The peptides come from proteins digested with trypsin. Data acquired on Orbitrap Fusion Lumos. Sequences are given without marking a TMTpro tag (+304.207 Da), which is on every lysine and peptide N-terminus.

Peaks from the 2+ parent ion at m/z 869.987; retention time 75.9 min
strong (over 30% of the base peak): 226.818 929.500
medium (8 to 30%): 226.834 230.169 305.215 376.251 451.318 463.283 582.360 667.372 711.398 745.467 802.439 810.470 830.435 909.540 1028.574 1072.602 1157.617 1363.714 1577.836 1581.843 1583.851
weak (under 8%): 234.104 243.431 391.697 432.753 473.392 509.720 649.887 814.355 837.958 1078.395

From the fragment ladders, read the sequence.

Precursor m/z 869.987 at 2+ works out to 1737.959 Da neutral mass.

y series, read from the C-terminus, starting from water plus a proton (19.018):
y1 451.318: +432.300 = K(+304.21)
y2 582.360: +131.042 = M
y3 711.398: +129.038 = E
y4 810.470: +99.072 = V
y5 909.540: +99.070 = V
y6 1072.602: +163.062 = Y
y(n) 1363.714: +291.112 = possibly Q + Y
MH+ - last y ion: 375.25 = A with the terminal +304.21

b series, read from the N-terminus, starting from a proton (1.007):
b1 376.251: +375.244 = A with the terminal +304.21
b2 463.283: +87.032 = S
b4 667.372: +204.089 = possibly F + G
b5 830.435: +163.063 = Y
b6 929.500: +99.065 = V
b7 1028.574: +99.074 = V
b8 1157.617: +129.043 = E
MH+ minus water minus the last b ion: 563.34 = possibly K(+304.21) + M

These steps get as far as AS[204.089]YVVEMK, leaving the gaps open.

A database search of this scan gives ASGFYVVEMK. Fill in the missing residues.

204.089: GF, 204.090 by calculation
Total: 1737.962 Da calculated, 1737.959 Da from the precursor.

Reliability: near certain
Fragment assignments: {"y1": 451.32, "y2": 582.36, "y3": 711.40, "y4": 810.47, "y5": 909.54, "y6": 1072.60, "y9": 1363.71, "b1": 376.25, "b2": 463.28, "b4": 667.37, "b5": 830.44, "b6": 929.50, "b7": 1028.57, "b8": 1157.62, "a5": 802.44, "tag ion": 305.22}